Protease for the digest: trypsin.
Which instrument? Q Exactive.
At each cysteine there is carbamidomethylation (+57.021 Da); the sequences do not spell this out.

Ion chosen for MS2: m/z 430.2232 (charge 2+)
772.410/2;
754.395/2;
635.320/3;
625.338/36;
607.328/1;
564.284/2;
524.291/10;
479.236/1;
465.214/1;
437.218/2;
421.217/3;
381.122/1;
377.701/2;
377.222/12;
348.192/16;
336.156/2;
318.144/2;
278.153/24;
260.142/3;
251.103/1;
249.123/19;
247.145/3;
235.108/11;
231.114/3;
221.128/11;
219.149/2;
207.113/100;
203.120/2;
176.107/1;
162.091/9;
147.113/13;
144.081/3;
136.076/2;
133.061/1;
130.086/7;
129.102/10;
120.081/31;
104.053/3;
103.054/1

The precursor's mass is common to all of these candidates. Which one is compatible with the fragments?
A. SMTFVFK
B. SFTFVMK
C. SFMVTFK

Best fit: B
For the b and y ions, the match counts are 2 for A, 8 for B and 5 for C.

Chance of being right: 99%
What each peak is: [(147.113, "y1"), (278.153, "y2"), (377.222, "y3"), (524.291, "y4"), (625.338, "y5"), (772.410, "y6"), (235.108, "b2"), (336.156, "b3"), (129.102, "y1-H2O"), (130.086, "y1-NH3"), (260.142, "y2-H2O"), (607.328, "y5-H2O"), (754.395, "y6-H2O"), (377.701, "y6-H2O++"), (318.144, "b3-H2O"), (465.214, "b4-H2O"), (564.284, "b5-H2O"), (207.113, "a2"), (421.217, "p-H2O++"), (219.149, "int. FV-CO"), (221.128, "int. FT-CO"), (231.114, "int. FT-H2O"), (247.145, "int. FV"), (249.123, "int. FT"), (348.192, "int. TFV"), (479.236, "int. TFVM"), (104.053, "imm(M)"), (120.081, "imm(F)")]